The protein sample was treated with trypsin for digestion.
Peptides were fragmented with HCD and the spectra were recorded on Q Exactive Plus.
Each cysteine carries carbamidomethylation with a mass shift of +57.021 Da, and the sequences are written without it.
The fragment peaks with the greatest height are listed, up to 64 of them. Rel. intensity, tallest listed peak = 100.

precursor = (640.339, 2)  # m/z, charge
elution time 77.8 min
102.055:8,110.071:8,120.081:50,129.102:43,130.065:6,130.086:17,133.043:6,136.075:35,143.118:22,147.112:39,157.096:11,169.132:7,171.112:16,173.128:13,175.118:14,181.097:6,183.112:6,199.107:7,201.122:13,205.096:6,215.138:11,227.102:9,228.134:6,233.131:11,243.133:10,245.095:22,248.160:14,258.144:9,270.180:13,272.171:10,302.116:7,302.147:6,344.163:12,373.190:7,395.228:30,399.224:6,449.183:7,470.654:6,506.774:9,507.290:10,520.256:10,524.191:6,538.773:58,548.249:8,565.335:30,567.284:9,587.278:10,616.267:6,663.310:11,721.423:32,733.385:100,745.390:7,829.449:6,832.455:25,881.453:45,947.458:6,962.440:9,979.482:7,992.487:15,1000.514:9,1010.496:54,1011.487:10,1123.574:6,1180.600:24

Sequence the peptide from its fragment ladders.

The 2+ precursor at m/z 640.339 corresponds to a neutral mass of 1278.663 Da.

y-ion ladder, read starting at the C-terminus, from H2O plus a proton (19.018):
y1 147.112: +128.094 = K
y2 248.160: +101.048 = T
y3 395.228: +147.068 = F
y5 565.335: +170.107 = a gap consistent with A + V, or G + L/I
y ion 721.423: +156.088 = a gap consistent with R, or G + V
y ion 881.453: +160.030 = C(+57.02)
y ion 1010.496: +129.043 = E
y ion 1123.574: +113.078 = L/I
y ion 1180.600: +57.026 = G
What remains between the final y ion and the whole peptide (MH+)? 99.07 = V

b series, reading in from the N-terminus, initial value a proton (1.007):
b ion 157.096: +156.089 = a gap consistent with R, or G + V
b ion 270.180: +113.084 = L/I
b ion 399.224: +129.044 = E

Partial sequence: VGLEC<156.088><170.107>FTK. Leu and Ile weigh the same, so both are written L.

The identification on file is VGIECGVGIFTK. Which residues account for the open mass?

The gap of 156.088 is GV, calculated 156.090.
The gap of 170.107 is GI, calculated 170.106.
Its calculated mass is 1278.664 Da, and the precursor gives 1278.663.

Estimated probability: 99%
Peak annotations: 102.055 = Imm-E; 120.081 = Imm-F; 129.102 = a2+; 130.086 = y1-NH3+; 133.043 = Imm-C(cam); 143.118 = int(GI-CO); 147.112 = y1+; 157.096 = b2+; 171.112 = int(GI); 215.138 = int(IE-CO); 243.133 = int(IE); 248.160 = y2+; 270.180 = b3+; 395.228 = y3+; 399.224 = b4+; 565.335 = y5+; 721.423 = y7+; 881.453 = y8+; 992.487 = y9-H2O+; 1010.496 = y9+; 1123.574 = y10+; 1180.600 = y11+
Probable co-eluting peptide: FGPM[+15.9949]VPEGGFVK (2+), giving 205.096 = b2+; 302.147 = b3+; 449.183 = b4+; 507.290 = y5+; 548.249 = b5+; 733.385 = y7+; 832.455 = y8+